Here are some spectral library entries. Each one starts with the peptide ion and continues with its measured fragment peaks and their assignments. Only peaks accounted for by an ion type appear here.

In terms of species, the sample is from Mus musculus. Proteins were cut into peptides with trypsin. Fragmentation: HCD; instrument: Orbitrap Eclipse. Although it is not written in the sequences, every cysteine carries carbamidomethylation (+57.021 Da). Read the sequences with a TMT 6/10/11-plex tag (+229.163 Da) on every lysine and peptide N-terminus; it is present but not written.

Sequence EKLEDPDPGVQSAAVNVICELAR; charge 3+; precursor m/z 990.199
155.081	8	PG internal
175.119	13	y1
214.118	5	VN internal
230.170	26	cleaved tag
254.150	5	PGV internal
359.213	7	b1
359.240	7	y3
382.209	6	PGVQ internal
403.165	5	ICE internal
479.802	11	b4^2
537.316	100	b5^2
643.356	60	b7^2
648.313	7	y5
716.471	7	b2
720.393	15	b9^2
761.397	9	y6
769.927	5	b10^2
860.465	6	y7
958.598	6	b4
974.508	18	y8
1073.623	28	b5
1127.579	4	y10-NH3
1128.578	5	y10-NH3 M+1
1144.614	17	y10
1215.651	13	y11
1285.702	19	b7
1302.682	24	y12
1413.717	8	y13-NH3
1430.740	16	y13
1683.882	26	y16
Confidence: almost certain